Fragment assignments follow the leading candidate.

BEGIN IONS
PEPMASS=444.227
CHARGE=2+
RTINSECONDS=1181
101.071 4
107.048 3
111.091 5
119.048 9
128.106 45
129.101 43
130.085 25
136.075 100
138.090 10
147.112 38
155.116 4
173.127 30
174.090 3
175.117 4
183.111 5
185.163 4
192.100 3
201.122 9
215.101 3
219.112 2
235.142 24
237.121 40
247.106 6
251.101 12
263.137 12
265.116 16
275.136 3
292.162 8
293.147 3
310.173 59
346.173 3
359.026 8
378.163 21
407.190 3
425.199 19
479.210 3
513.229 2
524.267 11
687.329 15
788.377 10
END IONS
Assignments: y1 +K = 147.112 | y2 +Y = 310.173 | y3 +D = 425.199 | y4 +V = 524.267 | y5 +Y = 687.329 | y6 +T = 788.377 | b2 +VT = 201.122 | y1-H2O = 129.101 | y1-NH3 = 130.085 | y2-H2O = 292.162 | y2-NH3 = 293.147 | y3-H2O = 407.190 | b2-H2O = 183.111 | b3-H2O = 346.173 | a2 = 173.127 | internal-VD = 215.101 | internal-YV-CO = 235.142 | internal-TY-CO = 237.121 | internal-TY-H2O = 247.106 | internal-YV = 263.137 | internal-TY = 265.116 | internal-YVD = 378.163 | internal-TYVD = 479.210 | immonium Y = 136.075
Proposed sequence: VTYVDYK - 0.99
Modified residues: none | Chemical formula: C42H62N8O13 | Calculated mass: 886.4436 Da | Explained intensity: 81% | Cleavages seen: 6 of 6 | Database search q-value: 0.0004

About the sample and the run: The sample material stems from Streptomyces coelicolor A3(2). Sample conditions: strain: A3(2); material: 70S ribosome fraction; genotype: wblC deletion mutant; treatment: tetracycline; dose: 0.25 µg/ml; time: 2 h. Proteolysis: trypsin. Instrument: Q Exactive; fragmentation: HCD.